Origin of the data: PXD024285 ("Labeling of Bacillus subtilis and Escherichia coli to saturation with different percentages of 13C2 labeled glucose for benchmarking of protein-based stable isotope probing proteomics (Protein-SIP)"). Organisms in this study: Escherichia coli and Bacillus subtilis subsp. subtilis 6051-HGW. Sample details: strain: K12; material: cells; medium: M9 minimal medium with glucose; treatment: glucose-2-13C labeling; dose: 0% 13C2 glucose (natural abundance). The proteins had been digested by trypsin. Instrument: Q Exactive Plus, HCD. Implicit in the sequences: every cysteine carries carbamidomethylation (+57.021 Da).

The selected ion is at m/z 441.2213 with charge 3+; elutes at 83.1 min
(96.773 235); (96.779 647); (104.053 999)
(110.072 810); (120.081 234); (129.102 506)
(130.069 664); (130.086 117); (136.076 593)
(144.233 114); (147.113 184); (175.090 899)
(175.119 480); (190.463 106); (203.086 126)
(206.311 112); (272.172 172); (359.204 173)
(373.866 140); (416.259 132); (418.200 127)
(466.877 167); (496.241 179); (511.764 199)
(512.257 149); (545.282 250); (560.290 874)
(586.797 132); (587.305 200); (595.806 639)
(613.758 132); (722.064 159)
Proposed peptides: {"MAPPQISAEVLK and a calcium ion in place of two protons (+37.947 Da), position not fixed by the fragments": "40%", "another sequence or form": "60%"}
Annotated peaks:
104.053  immonium M
129.102  y1-H2O
130.086  y1-NH3
147.113  y1
175.090  a2
203.086  b2
511.764  y9^2+
560.290  y10^2+
586.797  y11-H2O^2+
595.806  y11^2+